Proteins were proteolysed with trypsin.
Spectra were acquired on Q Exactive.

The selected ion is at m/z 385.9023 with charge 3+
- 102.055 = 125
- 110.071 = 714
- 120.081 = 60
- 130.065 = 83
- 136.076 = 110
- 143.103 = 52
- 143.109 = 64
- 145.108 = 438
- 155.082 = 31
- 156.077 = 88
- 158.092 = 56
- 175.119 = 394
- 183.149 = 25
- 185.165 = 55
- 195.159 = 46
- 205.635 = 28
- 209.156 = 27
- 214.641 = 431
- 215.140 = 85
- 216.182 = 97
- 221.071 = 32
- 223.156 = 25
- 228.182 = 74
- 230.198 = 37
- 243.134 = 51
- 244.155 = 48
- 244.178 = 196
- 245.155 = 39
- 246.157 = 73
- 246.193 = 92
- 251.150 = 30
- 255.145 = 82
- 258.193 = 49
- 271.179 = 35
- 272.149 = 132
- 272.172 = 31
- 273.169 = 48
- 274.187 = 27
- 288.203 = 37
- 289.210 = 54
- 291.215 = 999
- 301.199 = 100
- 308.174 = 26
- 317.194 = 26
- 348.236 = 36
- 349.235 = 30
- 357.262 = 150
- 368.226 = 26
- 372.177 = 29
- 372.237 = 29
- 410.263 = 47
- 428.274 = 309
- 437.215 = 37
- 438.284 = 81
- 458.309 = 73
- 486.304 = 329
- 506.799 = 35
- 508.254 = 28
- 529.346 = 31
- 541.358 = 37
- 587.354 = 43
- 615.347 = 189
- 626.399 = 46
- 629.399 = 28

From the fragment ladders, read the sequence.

The precursor sits at m/z 385.9023 with charge 3+, so the neutral mass is 1154.685 Da.

The y ladder begins at 19.018 (water plus a proton) and is read from the C-terminus:
y1 291.215: +272.197 = K(+144.10)
y2 428.274: +137.059 = H
y3 541.358: +113.084 = L/I
What remains between the final y ion and the whole peptide (MH+)? 614.33 = an unassigned stretch

Here is the b series, read from the N-terminus and starting from a proton (1.007):
b1 244.178: +243.171 = V with the terminal +144.10
b2 357.262: +113.084 = L/I
b3 486.304: +129.042 = E
b4 615.347: +129.043 = E
Last b -> MH+ - H2O (whole peptide): 522.33 = an unassigned stretch

We match the spectrum to (itraq4)-VLEELHK(itraq4), calculated mass 1154.690 Da. These steps cannot tell L from I.

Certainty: 98%
Ions assigned: y(1) +K(itraq4) = 291.215; y(2) +H = 428.274; y(2)++ = 214.641; y(3) +L = 541.358; b(1) +(itraq4)-V = 244.178; b(2) +L = 357.262; b(3) +E = 486.304; b(4) +E = 615.347; y(1)-NH3 = 274.187; y(2)-H2O = 410.263; a(1) = 216.182; a(3) = 458.309; a(4) = 587.354; int. LE-CO = 215.140; int. LH-CO = 223.156; int. LE = 243.134; int. LH = 251.150; int. LEE = 372.177; imm E = 102.055; imm H = 110.071; intact tag = 145.108